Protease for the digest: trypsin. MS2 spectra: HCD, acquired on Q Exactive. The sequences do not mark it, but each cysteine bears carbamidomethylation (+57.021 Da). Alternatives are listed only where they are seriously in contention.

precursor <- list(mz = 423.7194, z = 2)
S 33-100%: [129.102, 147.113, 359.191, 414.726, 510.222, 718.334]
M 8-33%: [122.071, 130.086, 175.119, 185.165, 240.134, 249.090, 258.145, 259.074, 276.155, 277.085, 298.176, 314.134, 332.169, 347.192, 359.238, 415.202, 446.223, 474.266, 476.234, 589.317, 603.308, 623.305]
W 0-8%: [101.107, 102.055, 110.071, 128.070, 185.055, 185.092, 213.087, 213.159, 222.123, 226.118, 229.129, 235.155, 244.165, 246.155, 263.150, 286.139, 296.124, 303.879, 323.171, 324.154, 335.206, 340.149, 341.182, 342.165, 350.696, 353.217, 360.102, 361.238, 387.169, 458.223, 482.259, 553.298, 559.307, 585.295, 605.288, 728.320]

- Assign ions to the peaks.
  175.119  y1 +R
246.155  y2 +A
359.238  y3 +I
474.266  y4 +D
603.308  y5 +E
718.334  y6 +D
229.129  y2-NH3
585.295  y5-H2O
226.118  b2-H2O
101.107  a1
415.202  prec-NH3^2
102.055  E immonium

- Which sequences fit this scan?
  KDEDIAR
Reliability: very strong
Also possible: -